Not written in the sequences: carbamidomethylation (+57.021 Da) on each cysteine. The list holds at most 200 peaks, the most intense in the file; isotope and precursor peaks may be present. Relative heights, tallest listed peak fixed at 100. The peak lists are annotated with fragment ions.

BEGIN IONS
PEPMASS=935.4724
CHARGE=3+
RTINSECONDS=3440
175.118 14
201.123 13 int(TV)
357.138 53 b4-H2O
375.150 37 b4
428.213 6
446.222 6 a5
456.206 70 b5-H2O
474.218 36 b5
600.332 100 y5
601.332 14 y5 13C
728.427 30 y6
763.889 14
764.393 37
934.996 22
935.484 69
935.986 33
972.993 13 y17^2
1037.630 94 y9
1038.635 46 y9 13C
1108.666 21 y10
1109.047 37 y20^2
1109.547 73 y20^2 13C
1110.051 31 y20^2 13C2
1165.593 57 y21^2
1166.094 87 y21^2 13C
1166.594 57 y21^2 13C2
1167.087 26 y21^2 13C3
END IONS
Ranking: {"ASDTVISNASCTTNCLAPLVKPLQDK picked at isotope +1": "highly likely"}
Chemical formula: C117H199N33O42S2
Monoisotopic mass: 2802.3892 Da
Backbone bonds with an ion: 8 of 25
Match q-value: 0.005
Measured neutral mass: 2803.395 Da (M+1 peak)

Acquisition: The proteins were cleaved with trypsin. The mass spectrometer was Q Exactive.